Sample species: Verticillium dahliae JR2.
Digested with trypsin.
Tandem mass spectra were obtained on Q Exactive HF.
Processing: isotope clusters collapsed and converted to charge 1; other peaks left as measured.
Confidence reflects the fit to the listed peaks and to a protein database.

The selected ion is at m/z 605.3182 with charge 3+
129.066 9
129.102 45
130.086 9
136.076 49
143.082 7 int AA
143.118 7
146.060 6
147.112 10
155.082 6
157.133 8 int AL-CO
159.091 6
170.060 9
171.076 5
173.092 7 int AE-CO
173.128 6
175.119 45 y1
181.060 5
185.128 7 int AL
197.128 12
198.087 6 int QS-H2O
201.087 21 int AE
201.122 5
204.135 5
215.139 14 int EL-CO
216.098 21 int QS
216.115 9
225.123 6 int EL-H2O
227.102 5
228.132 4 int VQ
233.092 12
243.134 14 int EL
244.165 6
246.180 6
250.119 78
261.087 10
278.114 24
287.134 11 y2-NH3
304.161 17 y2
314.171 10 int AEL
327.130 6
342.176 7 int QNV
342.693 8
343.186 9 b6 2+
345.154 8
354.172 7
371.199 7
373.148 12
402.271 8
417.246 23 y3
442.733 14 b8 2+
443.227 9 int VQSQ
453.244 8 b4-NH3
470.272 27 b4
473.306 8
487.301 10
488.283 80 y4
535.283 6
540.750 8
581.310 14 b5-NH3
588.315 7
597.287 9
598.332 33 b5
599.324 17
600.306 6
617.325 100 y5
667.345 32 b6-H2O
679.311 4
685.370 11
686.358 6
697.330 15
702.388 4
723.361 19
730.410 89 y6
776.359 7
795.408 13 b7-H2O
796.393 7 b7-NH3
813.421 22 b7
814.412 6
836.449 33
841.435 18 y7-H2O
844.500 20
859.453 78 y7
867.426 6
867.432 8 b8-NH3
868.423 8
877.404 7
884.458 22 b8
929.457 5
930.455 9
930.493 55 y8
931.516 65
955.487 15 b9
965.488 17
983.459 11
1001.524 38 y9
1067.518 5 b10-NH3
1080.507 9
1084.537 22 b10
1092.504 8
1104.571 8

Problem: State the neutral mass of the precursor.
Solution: M = (m/z − 1.00728) × 3 = 1812.933 Da.

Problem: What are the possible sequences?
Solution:
  KQNVQSQAAELEALER [almost certain, 99%]